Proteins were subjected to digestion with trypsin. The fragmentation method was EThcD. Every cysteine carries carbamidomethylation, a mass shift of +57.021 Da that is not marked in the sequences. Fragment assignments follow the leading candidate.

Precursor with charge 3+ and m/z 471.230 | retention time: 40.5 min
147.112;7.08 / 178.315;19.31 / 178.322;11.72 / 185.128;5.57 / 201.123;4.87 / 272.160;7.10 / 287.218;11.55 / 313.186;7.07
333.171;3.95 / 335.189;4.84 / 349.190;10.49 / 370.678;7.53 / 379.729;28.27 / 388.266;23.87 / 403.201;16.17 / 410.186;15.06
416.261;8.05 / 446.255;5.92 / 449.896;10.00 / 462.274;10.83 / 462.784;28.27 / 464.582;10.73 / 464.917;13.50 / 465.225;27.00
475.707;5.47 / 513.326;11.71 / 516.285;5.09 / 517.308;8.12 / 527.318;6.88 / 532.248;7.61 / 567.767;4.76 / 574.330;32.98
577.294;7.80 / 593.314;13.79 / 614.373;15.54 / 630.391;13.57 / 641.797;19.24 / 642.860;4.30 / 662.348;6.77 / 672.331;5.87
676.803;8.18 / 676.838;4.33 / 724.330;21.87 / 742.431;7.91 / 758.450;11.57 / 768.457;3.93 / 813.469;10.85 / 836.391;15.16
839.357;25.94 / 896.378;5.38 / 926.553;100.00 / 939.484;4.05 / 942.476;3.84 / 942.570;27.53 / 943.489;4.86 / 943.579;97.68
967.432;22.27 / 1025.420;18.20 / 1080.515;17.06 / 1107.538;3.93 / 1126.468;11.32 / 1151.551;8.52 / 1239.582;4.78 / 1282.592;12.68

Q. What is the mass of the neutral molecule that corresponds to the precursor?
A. 1410.668 Da, the result of (m/z minus 1.00728) times 3.

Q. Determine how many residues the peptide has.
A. Its length is 12 residues.

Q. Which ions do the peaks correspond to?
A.
- y1, 147.112
- y3, 349.190
- y4, 462.274
- y5, 593.314
- y6^2, 370.678
- z3, 333.171
- z4, 446.255
- z5, 577.294
- z6, 724.330
- z7, 839.357
- z8, 896.378
- z9, 1025.420
- z10, 1126.468
- b6, 672.331
- b7^2, 410.186
- b8^2, 475.707
- b9^2, 532.248
- b10^2, 567.767
- c2, 287.218
- c3, 388.266
- c4, 517.308
- c5, 574.330
- c7, 836.391
- c8, 967.432
- c9, 1080.515
- c10, 1151.551
- c11, 1282.592
- c11^2, 641.797
- p-CH4SO^3, 449.896
- p-H2O^3, 465.225
- LA internal, 185.128

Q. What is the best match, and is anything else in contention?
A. LRTEGDM[Oxidation]MLAMK
Reliability: very strong, 99%